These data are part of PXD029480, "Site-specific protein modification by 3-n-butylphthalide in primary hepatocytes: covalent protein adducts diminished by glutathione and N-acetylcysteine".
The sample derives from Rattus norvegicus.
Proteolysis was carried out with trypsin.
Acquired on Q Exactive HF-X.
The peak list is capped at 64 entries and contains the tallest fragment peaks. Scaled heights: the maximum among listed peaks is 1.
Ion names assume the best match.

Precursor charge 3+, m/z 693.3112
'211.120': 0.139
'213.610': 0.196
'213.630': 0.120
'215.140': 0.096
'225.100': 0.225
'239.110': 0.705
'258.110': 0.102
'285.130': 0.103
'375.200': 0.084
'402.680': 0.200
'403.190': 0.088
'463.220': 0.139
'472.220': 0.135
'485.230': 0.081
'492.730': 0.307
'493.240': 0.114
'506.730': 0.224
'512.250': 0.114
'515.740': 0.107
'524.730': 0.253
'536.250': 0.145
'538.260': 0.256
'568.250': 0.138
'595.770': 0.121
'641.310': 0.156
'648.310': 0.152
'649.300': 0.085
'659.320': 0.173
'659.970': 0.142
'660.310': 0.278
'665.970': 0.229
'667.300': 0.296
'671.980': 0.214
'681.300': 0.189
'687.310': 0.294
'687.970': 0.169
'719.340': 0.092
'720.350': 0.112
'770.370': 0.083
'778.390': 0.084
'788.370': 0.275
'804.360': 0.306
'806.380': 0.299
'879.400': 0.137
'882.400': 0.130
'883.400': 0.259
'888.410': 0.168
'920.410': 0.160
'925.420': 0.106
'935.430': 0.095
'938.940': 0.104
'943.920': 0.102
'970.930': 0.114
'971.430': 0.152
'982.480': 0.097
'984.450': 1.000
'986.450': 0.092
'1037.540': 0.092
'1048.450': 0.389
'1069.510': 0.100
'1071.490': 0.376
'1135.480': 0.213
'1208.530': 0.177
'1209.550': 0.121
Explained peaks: y3 = 375.200, y4 = 538.260, y5 = 667.300, y6 = 804.360, y6++ = 402.680, y8 = 1048.450, y8++ = 524.730, y9 = 1135.480, y9++ = 568.250, y15++ = 920.410, y16++ = 970.930, b2 = 239.110, b5 = 512.250, b6 = 659.320, b7 = 806.380, b8++ = 472.220, b9++ = 515.740, y5-H2O = 649.300, y8-CH4SO = 984.450, y8-CH4SO++ = 492.730, y15-CH4SO++ = 888.410, b6-H2O = 641.310, b7-H2O = 788.370, b8-H2O = 925.420, b8-H2O++ = 463.220, b9-H2O++ = 506.730, a2 = 211.120, a7 = 778.390, prec-CH4SO+++ = 671.980, prec-H2O+++ = 687.310, y16++ 13C = 971.430
What it could be:
#1 HTSSVFFHSPM(ox)HEYAER, 85%
#2 HTSSVFFHSP(ox)MHEYAER, 10%
Chemical formula: C92H128N26O28S; Calculated monoisotopic mass: 2076.9112 Da; Error: +0.3 ppm; Cleavages seen: 11 of 16; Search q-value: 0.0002; Protein: Alanine--glyoxylate aminotransferase 2, mitochondrial (Agxt2, Q64565); Residues: 134-150; Protein's organism: Rattus norvegicus